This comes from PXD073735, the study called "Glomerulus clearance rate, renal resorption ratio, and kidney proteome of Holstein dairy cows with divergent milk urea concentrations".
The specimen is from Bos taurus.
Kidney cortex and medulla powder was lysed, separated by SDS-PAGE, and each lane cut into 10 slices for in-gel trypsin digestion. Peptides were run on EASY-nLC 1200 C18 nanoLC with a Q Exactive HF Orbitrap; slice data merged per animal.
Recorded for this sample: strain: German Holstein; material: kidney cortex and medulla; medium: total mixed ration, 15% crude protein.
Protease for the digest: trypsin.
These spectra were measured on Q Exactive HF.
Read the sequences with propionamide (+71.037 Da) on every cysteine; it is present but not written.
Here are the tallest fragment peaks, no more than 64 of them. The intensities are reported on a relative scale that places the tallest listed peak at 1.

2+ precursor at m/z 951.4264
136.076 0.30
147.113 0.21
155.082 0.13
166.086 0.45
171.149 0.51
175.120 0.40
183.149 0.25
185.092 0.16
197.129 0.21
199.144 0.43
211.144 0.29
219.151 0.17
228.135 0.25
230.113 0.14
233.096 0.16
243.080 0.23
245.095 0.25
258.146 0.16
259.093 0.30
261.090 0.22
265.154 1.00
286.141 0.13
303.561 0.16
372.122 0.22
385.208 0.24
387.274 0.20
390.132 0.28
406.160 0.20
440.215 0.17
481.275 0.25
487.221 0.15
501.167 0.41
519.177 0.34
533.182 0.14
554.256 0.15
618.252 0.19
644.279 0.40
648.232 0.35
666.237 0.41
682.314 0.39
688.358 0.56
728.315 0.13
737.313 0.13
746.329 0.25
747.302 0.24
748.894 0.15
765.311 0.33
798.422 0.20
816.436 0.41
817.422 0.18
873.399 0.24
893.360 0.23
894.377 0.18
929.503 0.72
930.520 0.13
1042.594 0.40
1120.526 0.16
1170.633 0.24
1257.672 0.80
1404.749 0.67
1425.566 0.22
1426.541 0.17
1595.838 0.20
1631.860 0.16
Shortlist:
1. EMEEFVQSSGEDGIVVF	secure
Molecular formula: C83H124N18O31S; Precursor mass error: -1.0 ppm; Share of listed intensity explained: 30%; Precursor neutral mass: 1900.838 Da; Peptide ends: one end was not made by the enzyme; Residues the ladder does not order: E1-M2, Q7-V15
Peak annotations:
| m/z | ion |
|---|---|
| 166.086 | y1 |
| 233.096 | a2 |
| 243.080 | b2-H2O |
| 261.090 | b2 |
| 265.154 | y2 |
| 286.141 | internal DGI |
| 372.122 | b3-H2O |
| 385.208 | internal DGIV |
| 390.132 | b3 |
| 406.160 | internal EEF |
| 501.167 | b4-H2O |
| 519.177 | b4 |
| 648.232 | b5-H2O |
| 666.237 | b5 |
| 737.313 | a6 |
| 747.302 | b6-H2O |
| 765.311 | b6 |